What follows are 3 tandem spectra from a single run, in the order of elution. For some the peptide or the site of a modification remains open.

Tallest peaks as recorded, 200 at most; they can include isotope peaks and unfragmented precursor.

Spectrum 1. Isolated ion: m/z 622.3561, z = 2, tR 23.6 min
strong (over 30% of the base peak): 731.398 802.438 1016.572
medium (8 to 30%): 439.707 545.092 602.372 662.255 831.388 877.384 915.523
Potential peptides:
1) VQTLAEGVTVAR | good, 90%
Precursor error: +3.6 ppm
Identified fragments: 731.398 -> y7, 802.438 -> y8, 915.523 -> y9, 1016.572 -> y10

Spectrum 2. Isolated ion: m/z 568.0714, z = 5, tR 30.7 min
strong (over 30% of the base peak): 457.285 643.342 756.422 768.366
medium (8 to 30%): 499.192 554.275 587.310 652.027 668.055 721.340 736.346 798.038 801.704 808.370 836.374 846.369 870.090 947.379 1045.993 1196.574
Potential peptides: unknown

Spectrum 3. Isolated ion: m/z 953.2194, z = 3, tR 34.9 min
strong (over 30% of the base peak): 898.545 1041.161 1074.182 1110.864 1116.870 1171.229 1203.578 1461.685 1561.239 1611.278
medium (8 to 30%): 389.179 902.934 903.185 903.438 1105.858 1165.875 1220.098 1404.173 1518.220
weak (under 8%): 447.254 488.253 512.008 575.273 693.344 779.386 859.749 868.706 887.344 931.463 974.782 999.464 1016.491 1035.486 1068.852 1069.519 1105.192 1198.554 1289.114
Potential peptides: unknown

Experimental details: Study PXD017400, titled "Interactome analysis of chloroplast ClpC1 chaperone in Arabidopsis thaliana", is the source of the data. organism=Arabidopsis thaliana. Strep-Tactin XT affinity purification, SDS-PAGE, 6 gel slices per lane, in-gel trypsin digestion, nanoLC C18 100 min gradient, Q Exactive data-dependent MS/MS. Conditions of this sample: material: rosette leaf, StrepTactin affinity eluate. Digestion of the proteins employed trypsin. These spectra were measured on Q Exactive.